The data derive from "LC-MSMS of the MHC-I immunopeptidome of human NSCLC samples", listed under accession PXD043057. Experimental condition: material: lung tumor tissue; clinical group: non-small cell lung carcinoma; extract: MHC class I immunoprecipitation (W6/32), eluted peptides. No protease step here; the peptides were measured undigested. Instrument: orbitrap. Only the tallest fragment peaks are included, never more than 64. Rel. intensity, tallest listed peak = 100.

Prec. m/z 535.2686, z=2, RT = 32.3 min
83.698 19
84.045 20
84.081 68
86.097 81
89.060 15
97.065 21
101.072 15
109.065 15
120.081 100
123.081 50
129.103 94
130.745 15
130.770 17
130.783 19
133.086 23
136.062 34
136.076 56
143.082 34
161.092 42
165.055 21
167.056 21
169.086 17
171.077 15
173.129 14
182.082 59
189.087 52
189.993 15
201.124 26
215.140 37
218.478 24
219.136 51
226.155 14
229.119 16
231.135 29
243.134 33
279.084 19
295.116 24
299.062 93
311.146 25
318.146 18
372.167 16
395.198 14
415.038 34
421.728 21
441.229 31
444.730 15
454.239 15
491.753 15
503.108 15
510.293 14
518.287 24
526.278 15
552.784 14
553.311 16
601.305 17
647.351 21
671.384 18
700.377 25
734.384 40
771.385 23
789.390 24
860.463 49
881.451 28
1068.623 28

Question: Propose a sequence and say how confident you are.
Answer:
- STFSHKTVY (prob. 0.99)

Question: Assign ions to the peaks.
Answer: 120.08 (imm F), 84.08 (imm K-17), 182.08 (y1), 136.08 (imm Y), 189.09 (b2), 161.09 (a2), 734.38 (y6), 441.23 (y7^2), 881.45 (y7), 789.39 (b7), 771.39 (b7-18), 647.35 (y5), 318.15 (b3-18), 372.17 (int FSH), 444.73 (b8^2), 454.24 (int SHKT), 491.75 (y8^2), 171.08 (b2-18), 510.29 (y4), 395.20 (b7^2)

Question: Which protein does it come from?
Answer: Transmembrane emp24 domain-containing protein 3 (TMED3, Q9Y3Q3), residues 107 to 115.

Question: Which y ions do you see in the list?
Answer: y1, y4, y5, y6, y7 and y8.